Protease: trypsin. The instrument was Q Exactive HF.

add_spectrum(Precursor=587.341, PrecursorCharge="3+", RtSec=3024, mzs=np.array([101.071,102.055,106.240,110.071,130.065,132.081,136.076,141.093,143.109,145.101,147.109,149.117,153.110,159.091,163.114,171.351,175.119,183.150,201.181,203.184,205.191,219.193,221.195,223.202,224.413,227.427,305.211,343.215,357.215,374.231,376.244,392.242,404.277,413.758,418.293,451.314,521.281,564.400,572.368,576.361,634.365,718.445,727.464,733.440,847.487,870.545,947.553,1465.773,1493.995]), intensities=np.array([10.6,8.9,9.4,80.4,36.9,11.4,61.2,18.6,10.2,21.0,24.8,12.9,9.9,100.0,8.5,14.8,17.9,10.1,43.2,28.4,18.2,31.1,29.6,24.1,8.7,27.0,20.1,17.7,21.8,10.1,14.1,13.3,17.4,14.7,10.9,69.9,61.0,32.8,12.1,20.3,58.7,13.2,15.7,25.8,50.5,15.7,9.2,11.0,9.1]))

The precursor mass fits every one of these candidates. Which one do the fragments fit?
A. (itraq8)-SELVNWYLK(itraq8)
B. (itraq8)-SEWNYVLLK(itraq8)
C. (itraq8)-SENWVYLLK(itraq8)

(itraq8)-SELVNWYLK(itraq8), listed as A. Matched ions (b and y): 8 for A, 4 for B and 4 for C.

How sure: confident
Peak identities:
- immonium E, 102.055
- immonium Y, 136.076
- immonium W, 159.091
- intact tag, 305.211
- b(1), 392.242
- y(1), 451.314
- b(2), 521.281
- y(2), 564.400
- b(3), 634.365
- y(3), 727.464
- b(4), 733.440
- b(5), 847.487